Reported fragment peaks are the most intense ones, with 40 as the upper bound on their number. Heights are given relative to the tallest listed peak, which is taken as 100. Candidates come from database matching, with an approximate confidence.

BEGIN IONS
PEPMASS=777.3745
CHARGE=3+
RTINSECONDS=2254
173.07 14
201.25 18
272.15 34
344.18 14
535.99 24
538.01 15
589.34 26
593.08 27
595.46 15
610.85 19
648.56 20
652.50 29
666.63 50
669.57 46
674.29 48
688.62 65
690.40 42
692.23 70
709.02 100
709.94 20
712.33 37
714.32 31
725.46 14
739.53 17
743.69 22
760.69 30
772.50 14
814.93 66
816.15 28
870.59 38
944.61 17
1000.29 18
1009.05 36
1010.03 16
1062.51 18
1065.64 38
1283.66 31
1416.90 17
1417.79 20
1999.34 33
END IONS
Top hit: VTIEMQPDPEKATQEEVEEK, good
PTMs: none; Elemental formula: C98H160N24O39S; Monoisotopic mass: 2329.0995 Da; Precursor mass error: +0.9 ppm; Explained intensity: 31%; Cleavages seen: 6 of 19; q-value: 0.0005; Residues whose order the peaks leave open: V1-T2, M5-Q6, P7-D8, P9-K11, A12-K20
Peak identities: 173.07 -> a2, 201.25 -> b2, 709.02 -> y12^2+, 712.33 -> b13-H2O^2+ or b13-NH3^2+, 814.93 -> y14^2+, 944.61 -> y16^2+, 1000.29 -> y17-H2O^2+ or y17-NH3^2+, 1009.05 -> y17^2+, 1062.51 -> y9, 1065.64 -> y18^2+, 1416.90 -> y12

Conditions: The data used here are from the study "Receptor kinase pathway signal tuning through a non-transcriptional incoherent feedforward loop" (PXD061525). The biological material was derived from Arabidopsis thaliana. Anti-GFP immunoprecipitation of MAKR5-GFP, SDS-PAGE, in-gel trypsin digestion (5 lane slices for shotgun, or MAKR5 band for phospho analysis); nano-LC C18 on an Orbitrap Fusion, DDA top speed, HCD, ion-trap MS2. Digest: trypsin. The data come from Orbitrap Fusion. Fragment tolerance: 0.5 m/z.